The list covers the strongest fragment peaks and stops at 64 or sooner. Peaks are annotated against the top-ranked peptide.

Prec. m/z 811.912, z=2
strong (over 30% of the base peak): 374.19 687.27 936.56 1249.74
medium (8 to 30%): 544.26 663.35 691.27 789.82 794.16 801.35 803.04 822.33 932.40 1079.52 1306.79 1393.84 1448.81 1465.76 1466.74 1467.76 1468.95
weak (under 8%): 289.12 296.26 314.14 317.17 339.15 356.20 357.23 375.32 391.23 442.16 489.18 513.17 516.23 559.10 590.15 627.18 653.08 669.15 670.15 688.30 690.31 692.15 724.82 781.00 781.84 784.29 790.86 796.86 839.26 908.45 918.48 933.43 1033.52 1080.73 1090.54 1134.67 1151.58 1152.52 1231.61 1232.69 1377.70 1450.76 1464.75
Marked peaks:
  1249.74 y10 or b9
  936.56 b6
  374.19 y3 or b2
  687.27 y6
  691.27 b4
  803.04 prec-H2O^2
  544.26 b3
  1079.52 y9
  932.40 y8
  822.33 b5
  1306.79 y11
  801.35 y7
  1448.81 b11
  663.35 a4
  1134.67 b8
  670.15 y6-NH3
  784.29 y7-NH3
  516.23 a3
  1377.70 b10
  317.17 b1
  908.45 a6
  489.18 y4
  692.15 b4 13C
  688.30 y6 13C
  918.48 b6-H2O
  590.15 y5
  1033.52 b7
  933.43 y8 13C
Call: [+229.1629]-SGK[+42.0106]FMNPTDQAR (0.99)
Mods: a TMT 6/10/11-plex tag on the N-terminus and acetylation on K3; Monoisotopic mass: 1621.8085 Da; Explained intensity: 75%; Protein: WW domain-binding protein 11 (WBP11, Q9Y2W2); Species: Homo sapiens; Order taken from the database: G2-K3, D9-Q10

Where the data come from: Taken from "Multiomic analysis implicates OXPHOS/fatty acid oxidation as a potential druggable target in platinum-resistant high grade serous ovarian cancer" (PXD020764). This one is from Homo sapiens. The proteins were cleaved with trypsin. Acquisition: CID on Orbitrap Fusion. Fragment tolerance: 0.5 m/z.